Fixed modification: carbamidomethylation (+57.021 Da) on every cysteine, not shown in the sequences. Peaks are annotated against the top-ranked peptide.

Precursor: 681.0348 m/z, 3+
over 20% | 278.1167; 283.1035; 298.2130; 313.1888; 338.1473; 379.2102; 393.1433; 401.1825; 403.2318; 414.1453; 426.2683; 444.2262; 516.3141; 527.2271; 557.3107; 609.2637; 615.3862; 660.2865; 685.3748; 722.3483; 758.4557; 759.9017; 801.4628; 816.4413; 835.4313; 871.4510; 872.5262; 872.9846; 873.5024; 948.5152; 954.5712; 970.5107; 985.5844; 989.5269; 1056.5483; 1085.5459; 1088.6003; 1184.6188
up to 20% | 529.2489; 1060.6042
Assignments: y7 (801.4628); y9 (985.5844); y6 (615.3862); y5 (516.3141); y4 (403.2318)
Leading candidate: EKGCTPAQLALAWVLAQGK
Match confidence: strong, 90%
Alternative assignments: none found
Calculated mass: 2040.0826 Da
Intensity explained: 11%
Source protein: Oxidoreductase, aldo/keto reductase family (MXAN_0303, Q1DFJ0)
Organism: Myxococcus xanthus
Order not fixed by the main ion series: E1-A10, L11-A12, A16-K19
Another precursor seems to contribute: IGAALMQWVDVC [z=2] - y2 (278.1167); b4 (313.1888); y3 (393.1433); b5 (426.2683); b6 (557.3107); b7 (685.3748); b8 (871.4510); b10 (1085.5459); b11 (1184.6188)

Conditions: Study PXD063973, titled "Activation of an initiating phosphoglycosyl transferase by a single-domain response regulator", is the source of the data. The sample was sourced from Myxococcus xanthus DK 1622. Sample details: strain: DK1622 background; material: cells. Protein digestion was performed with trypsin. Fragmentation: HCD; instrument: Orbitrap Exploris 480.